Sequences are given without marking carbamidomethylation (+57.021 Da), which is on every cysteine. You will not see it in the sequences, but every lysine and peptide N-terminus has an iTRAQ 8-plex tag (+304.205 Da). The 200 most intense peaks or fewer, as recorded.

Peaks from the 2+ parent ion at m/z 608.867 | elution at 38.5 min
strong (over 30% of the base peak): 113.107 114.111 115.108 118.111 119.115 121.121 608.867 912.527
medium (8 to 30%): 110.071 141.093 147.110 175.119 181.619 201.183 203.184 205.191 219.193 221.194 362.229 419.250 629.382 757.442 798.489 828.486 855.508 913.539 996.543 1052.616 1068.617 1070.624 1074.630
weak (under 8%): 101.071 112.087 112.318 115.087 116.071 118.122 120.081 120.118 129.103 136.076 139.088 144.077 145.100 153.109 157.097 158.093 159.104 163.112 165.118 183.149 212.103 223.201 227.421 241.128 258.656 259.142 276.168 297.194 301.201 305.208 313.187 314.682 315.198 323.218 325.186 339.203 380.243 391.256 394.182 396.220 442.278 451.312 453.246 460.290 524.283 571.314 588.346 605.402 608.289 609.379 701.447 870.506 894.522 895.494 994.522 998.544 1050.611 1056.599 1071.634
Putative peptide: GGPLQALTR
Confidence in the match: 0.99
Modifications: only the fixed ones | Intensity explained: 56% | Bonds covered: 7 of 8 | From protein: Thymopoietin (TMPO, A0A8C2NEK8)
Annotated peaks:
175.119: y1
276.168: y2
460.290: y4
588.346: y5
798.489: y7
855.508: y8
362.229: b1
419.250: b2
629.382: b4
757.442: b5
828.486: b6
158.093: y1-NH3
259.142: y2-NH3
442.278: y4-H2O
571.314: y5-NH3
391.256: a2
608.867: parent++
313.187: LQA internal
339.203: PLQ internal
396.220: GPLQ internal
101.071: Imm-Q
112.087: Imm-R-NH3
113.107: tag reporter
114.111: tag reporter
115.108: tag reporter
118.111: tag reporter
118.122: tag reporter
119.115: tag reporter
120.118: tag reporter
121.121: tag reporter

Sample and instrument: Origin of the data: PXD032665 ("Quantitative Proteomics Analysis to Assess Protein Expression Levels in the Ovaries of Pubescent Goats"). Sample: Capra hircus. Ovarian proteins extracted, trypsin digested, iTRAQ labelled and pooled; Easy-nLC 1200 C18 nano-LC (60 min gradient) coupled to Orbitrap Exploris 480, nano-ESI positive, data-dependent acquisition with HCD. Sample conditions: strain: Anhui white goat; material: ovary; itraq mix: prepubertal and pubertal ovaries. The digest was prepared with trypsin.